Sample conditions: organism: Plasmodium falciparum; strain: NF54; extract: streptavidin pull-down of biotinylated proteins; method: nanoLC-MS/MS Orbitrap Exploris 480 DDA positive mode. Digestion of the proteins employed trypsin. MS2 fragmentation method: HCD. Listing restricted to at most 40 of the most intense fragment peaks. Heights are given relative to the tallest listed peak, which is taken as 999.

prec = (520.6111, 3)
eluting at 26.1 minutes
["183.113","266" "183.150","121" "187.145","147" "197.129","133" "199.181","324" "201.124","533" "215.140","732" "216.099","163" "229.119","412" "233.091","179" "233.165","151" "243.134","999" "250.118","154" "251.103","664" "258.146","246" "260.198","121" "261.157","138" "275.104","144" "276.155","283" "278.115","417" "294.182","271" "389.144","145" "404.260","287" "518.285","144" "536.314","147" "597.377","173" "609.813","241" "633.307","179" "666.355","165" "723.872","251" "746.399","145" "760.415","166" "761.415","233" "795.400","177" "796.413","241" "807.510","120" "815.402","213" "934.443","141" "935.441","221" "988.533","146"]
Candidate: LDLTENKIDIEEK
P(correct): 0.99
Modifications: none
Cleavages seen: 8 of 12
Stretches of unproven order: T4-E5, N6-K7, I10-E11, E12-K13
Assigned peaks:
a2: 201.12
b2: 229.12
y2-H2O: 258.15
y2: 276.16
y4: 518.29
y10 2+: 609.81
y5: 633.31
y11 2+: 666.36
y12 2+: 723.87
y6: 746.40
b7-H2O: 796.41
y8: 988.53